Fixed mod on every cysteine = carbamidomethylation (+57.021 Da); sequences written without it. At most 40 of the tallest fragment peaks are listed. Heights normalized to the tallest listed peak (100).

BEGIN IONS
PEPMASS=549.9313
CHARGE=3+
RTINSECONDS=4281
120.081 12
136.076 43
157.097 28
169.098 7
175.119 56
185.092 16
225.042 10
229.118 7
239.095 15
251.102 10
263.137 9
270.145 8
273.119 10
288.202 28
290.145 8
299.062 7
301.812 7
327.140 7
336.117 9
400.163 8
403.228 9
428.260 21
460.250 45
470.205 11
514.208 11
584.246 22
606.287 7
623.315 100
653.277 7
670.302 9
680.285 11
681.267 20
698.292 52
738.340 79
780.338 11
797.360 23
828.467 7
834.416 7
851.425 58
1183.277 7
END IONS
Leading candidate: SPPGMNNVLDYGLDR
Probability correct: 99%
PTMs: none | Elemental formula: C70H110N20O24S | Calculated monoisotopic mass: 1646.7723 Da | Matched intensity: 78% | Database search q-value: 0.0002 | Protein: Regulator of G-protein signaling 9 (Rgs9, O54828) | Organism: Mus musculus
Ions assigned:
175.119	y1
290.145	y2
403.228	y3
460.250	y4
623.315	y5
738.340	y6
851.425	y7
185.092	b2
470.205	b5
584.246	b6
698.292	b7
797.360	b8
273.119	y2-NH3
606.287	y5-NH3
680.285	b7-H2O
681.267	b7-NH3
780.338	b8-NH3
157.097	a2
229.118	internal LD
336.117	internal DYG
400.163	internal PGMN
514.208	internal PGMNN
136.076	Y immonium

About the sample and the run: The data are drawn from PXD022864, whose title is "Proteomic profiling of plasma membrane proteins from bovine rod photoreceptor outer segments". The study's record names Bos taurus and Mus musculus. Proteomic profiling of photoreceptor outer segment plasma membrane proteins using label-free quantitation. These runs are mouse retina serial sections (protein distribution across retinal layers) and mouse rod outer segment absolute quantification runs. Conditions of this sample: material: retina serial section; section number: 2. The digesting enzyme was trypsin. Peptides were fragmented with HCD and the spectra were recorded on Q Exactive HF.